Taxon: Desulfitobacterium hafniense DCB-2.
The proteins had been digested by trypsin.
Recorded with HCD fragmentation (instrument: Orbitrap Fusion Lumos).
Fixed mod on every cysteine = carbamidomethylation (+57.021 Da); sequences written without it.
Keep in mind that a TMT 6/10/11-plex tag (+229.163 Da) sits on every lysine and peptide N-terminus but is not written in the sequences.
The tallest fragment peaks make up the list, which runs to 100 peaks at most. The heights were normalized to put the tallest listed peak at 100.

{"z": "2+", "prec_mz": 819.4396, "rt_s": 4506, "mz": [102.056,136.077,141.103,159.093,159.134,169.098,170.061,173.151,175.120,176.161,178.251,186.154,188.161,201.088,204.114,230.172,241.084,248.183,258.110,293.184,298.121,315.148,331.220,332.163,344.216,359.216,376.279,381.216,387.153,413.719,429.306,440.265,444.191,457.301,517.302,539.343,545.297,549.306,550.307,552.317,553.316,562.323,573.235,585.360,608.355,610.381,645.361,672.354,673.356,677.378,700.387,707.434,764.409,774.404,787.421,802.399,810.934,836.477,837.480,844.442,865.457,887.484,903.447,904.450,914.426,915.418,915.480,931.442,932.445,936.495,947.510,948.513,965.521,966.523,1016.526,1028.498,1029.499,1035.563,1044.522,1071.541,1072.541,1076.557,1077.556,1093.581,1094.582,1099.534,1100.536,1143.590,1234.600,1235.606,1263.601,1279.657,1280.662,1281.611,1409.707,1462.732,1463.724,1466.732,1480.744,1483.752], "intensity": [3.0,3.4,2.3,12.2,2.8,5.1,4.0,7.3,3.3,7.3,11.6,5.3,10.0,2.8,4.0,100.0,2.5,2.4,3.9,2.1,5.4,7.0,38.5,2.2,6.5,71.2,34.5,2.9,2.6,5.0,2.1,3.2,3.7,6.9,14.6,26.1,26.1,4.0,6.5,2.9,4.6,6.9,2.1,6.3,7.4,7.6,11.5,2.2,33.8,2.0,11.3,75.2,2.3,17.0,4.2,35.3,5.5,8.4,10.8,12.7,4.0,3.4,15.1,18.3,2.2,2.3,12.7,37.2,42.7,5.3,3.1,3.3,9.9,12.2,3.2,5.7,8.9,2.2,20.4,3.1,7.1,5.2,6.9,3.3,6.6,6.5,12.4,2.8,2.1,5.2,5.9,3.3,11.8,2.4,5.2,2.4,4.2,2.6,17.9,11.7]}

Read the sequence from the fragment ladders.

Precursor (2+) at m/z 819.4396: neutral mass 1636.865 Da.

y ions, from the C-terminus, starting at water plus a proton (19.018):
y1 376.279: +357.261 = K(+229.16)
y2 539.343: +163.064 = Y
y3 610.381: +71.038 = A
y4 707.434: +97.053 = P
y5 836.477: +129.043 = E
y6 965.521: +129.044 = E
y7 1093.581: +128.060 = Q
y8 1279.657: +186.076 = W
Step from the final y ion to the whole peptide (MH+): 358.21 = E with the terminal +229.16

In the b series, reading runs from the N-terminus and begins at a proton (1.007):
b1 359.216: +358.209 = E with the terminal +229.16
b2 545.297: +186.081 = W
b3 673.356: +128.059 = Q
b4 802.399: +129.043 = E
b5 931.442: +129.043 = E
b6 1028.498: +97.056 = P
b7 1099.534: +71.036 = A
What remains between the final b ion and the whole peptide (MH+, less water)? 520.33 = a mass that would fit K(+229.16) + Y

The peptide matched here is EWQEEPAYK; its mass is calculated as 1636.850 Da.

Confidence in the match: 99%
Marked peaks:
376.279: y1
539.343: y2
610.381: y3
707.434: y4
836.477: y5
965.521: y6
1093.581: y7
1279.657: y8
359.216: b1
545.297: b2
673.356: b3
802.399: b4
931.442: b5
1028.498: b6
1099.534: b7
947.510: y6-H2O
1076.557: y7-NH3
331.220: a1
517.302: a2
645.361: a3
774.404: a4
903.447: a5
1071.541: a7
141.103: internal-PA-CO
169.098: internal-PA
258.110: internal-QE
315.148: internal-WQ
332.163: internal-PAY
387.153: internal-QEE
444.191: internal-WQE
573.235: internal-WQEE
102.056: immonium E
136.077: immonium Y
159.093: immonium W
230.172: whole tag
932.445: b5+i
948.513: y6-H2O+i
1077.556: y7-NH3+i